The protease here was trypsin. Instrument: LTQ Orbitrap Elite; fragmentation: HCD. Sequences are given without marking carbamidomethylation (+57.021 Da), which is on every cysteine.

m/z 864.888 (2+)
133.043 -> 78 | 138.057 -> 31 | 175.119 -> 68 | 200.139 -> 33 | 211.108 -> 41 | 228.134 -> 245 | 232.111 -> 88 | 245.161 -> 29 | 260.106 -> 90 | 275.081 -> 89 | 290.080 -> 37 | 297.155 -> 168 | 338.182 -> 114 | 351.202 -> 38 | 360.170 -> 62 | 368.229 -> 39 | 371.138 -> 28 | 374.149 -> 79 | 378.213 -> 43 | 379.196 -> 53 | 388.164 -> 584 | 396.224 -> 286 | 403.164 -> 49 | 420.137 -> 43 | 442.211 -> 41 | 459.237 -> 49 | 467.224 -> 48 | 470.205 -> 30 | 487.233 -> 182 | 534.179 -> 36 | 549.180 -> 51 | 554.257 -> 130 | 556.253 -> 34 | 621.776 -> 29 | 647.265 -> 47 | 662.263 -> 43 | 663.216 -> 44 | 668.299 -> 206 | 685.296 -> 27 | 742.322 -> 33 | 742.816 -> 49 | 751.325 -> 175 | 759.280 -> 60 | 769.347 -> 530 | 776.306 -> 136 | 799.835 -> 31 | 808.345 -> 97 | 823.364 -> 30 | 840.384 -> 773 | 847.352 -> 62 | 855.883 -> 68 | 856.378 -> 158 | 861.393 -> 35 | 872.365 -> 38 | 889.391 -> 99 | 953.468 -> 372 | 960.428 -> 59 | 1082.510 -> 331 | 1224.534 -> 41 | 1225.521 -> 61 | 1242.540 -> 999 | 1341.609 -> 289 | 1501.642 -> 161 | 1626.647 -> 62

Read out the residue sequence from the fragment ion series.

The precursor sits at m/z 864.888 with charge 2+, so the neutral mass is 1727.761 Da.

y series, read from the C-terminus, starting from water plus a proton (19.018):
y1 175.119: +156.101 = R
y2 338.182: +163.063 = Y
y3 467.224: +129.042 = E
y4 554.257: +87.033 = S
y5 668.299: +114.042 = N
y6 769.347: +101.048 = T
y7 840.384: +71.037 = A
y8 953.468: +113.084 = L/I
y9 1082.510: +129.042 = E
y10 1242.540: +160.030 = C(+57.02)
y11 1341.609: +99.069 = V
y12 1501.642: +160.033 = C(+57.02)
From the last y ion to the whole peptide (MH+): 227.13 = possibly A + R, or L/I + N, or Q + V (order not shown)

b series read N-terminus first; origin at a proton (1.007):
b2 228.134: +227.127 = possibly A + R, or L/I + N, or Q + V (order not shown)
b3 388.164: +160.030 = C(+57.02)
b4 487.233: +99.069 = V
b5 647.265: +160.032 = C(+57.02)
b6 776.306: +129.041 = E
b7 889.391: +113.085 = L/I
b8 960.428: +71.037 = A

From these steps alone: <227.127>CVCELATNSEYR. L = Leu or Ile.

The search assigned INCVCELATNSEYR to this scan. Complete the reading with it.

227.127: IN, 227.127 by calculation
Whole peptide: calculated 1727.761 Da, measured 1727.761.

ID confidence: confident
Fragment ions: imm C(cam) at 133.04, y1 at 175.12, a2 at 200.14, b2-NH3 at 211.11, b2 at 228.13, int. CV-CO at 232.11, int. CV at 260.11, int. NC at 275.08, int. CE at 290.08, y2 at 338.18, a3 at 360.17, b3-NH3 at 371.14, int. NCV at 374.15, b3 at 388.16, int. CEL at 403.16, int. CVC at 420.14, a4 at 459.24, y3 at 467.22, b4-NH3 at 470.21, b4 at 487.23, int. NCVC at 534.18, int. CVCE at 549.18, y4 at 554.26, y10++ at 621.78, b5 at 647.27, y5 at 668.30, y12-H2O++ at 742.32, y12-NH3++ at 742.82, y12++ at 751.33, b6-NH3 at 759.28, y6 at 769.35, b6 at 776.31, y13-NH3++ at 799.84, y13++ at 808.35, y7-NH3 at 823.36, y7 at 840.38, parent-H2O++ at 855.88, parent-NH3++ at 856.38, a7 at 861.39, b7-NH3 at 872.37, b7 at 889.39, y8 at 953.47, b8 at 960.43, y9 at 1082.51, y10-H2O at 1224.53, y10-NH3 at 1225.52, y10 at 1242.54, y11 at 1341.61, y12 at 1501.64